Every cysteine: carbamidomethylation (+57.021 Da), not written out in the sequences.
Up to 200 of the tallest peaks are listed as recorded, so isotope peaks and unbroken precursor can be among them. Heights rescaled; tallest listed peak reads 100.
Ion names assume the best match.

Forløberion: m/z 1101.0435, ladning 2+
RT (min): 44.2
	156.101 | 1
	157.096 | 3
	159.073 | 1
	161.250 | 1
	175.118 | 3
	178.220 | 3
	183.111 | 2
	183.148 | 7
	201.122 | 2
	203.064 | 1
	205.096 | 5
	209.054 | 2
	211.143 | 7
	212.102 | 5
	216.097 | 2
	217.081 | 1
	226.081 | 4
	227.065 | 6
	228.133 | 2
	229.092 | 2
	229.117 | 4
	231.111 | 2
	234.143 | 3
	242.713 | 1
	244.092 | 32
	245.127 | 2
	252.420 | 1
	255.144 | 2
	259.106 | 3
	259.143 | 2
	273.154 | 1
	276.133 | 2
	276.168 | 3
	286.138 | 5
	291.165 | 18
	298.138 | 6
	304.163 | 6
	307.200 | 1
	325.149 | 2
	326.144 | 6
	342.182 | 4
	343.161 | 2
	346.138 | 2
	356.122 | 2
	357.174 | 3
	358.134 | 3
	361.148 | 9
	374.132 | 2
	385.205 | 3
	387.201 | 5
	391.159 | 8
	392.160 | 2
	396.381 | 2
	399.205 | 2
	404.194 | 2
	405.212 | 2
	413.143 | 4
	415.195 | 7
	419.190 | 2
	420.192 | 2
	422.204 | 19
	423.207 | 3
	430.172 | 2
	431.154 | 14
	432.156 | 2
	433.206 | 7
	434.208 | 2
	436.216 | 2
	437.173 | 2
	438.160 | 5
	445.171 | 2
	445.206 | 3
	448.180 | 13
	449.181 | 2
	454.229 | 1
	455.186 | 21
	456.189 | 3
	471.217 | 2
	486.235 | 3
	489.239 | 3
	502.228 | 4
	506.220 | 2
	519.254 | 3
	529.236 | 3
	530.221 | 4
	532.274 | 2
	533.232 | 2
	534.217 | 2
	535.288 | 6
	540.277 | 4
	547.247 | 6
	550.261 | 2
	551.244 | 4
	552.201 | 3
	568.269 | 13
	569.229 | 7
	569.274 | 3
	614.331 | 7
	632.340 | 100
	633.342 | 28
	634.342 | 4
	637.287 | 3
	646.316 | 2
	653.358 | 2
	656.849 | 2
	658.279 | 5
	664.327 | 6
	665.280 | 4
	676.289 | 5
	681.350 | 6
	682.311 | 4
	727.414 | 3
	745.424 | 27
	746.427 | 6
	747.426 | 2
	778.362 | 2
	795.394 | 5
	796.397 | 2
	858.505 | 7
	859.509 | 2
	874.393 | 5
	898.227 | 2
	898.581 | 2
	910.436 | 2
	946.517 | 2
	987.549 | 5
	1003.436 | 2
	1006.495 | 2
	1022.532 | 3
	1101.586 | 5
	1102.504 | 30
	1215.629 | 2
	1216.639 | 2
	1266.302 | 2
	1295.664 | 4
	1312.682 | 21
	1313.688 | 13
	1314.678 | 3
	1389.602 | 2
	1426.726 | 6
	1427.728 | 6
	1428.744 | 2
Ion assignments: 157.096 int GV | 183.148 int LP-CO | 201.122 int VE-CO | 205.096 int FG | 211.143 int LP | 212.102 int NP | 216.097 a2 | 226.081 b2-H2O | 227.065 b2-NH3 | 229.092 int NN | 229.117 int VE | 234.143 y2 | 244.092 b2 | 273.154 y3-H2O | 276.133 int QF | 286.138 int GVE | 291.165 y3 | 304.163 int FGV | 325.149 int EVN-H2O | 326.144 int NPN | 342.182 int PLM | 343.161 int EVN | 357.174 int NEI | 358.134 int NNE | 374.132 b3-NH3 | 385.205 int GVEV | 391.159 b3 | 392.160 b3 13C | 399.205 int PLMG | 404.194 y4-H2O | 422.204 y4 | 423.207 y4 13C | 430.172 b4-H2O | 431.154 b4-NH3 | 432.156 b4-NH3 13C | 433.206 int FGVE | 434.208 int FGVE 13C | 448.180 b4 | 449.181 b4 13C | 455.186 int PNNE | 456.189 int PNNE 13C | 471.217 int NNEI | 486.235 int PLMGS | 519.254 a5 | 529.236 b5-H2O | 530.221 b5-NH3 | 535.288 y5 | 547.247 b5 | 568.269 int PNNEI | 569.274 int PNNEI 13C | 614.331 y6-H2O | 632.340 y6 | 633.342 y6 13C | 634.342 y6 13C2 | 656.849 y12(2+) | 658.279 b6-H2O | 676.289 b6 | 681.350 int PNNEIL | 727.414 y7-H2O | 745.424 y7 | 746.427 y7 13C | 747.426 y7 13C2 | 858.505 y8 | 859.509 y8 13C | 987.549 y9 | 1215.629 y11 | 1216.639 y11 13C | 1295.664 y12-NH3 | 1312.682 y12 | 1313.688 y12 13C | 1426.726 y13 | 1427.728 y13 13C
Shortlist: {"DQFGVEVNPNNEILPLMGSK": "secure"}
Modifications: none; Chemical formula: C96H153N25O32S; Theoretical neutral mass: 2200.0834 Da; Precursor error: -5.0 ppm; Matched intensity: 72%; Source protein: Aminotransferase (Fjoh_0516, A5FML5); Residues: 84-103; Organism: Flavobacterium johnsoniae; Measured neutral mass: 2200.072 Da; Stretches of unproven order: D1-Q2, S19-K20

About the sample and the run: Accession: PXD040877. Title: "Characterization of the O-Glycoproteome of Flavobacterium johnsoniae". The sample was sourced from Flavobacterium johnsoniae UW101. Recorded for this sample: strain: UW101; material: soluble fraction; extract: SDS-PAGE gel bands, trypsin digest. The protease used was trypsin. MS instrument: Orbitrap Fusion Lumos.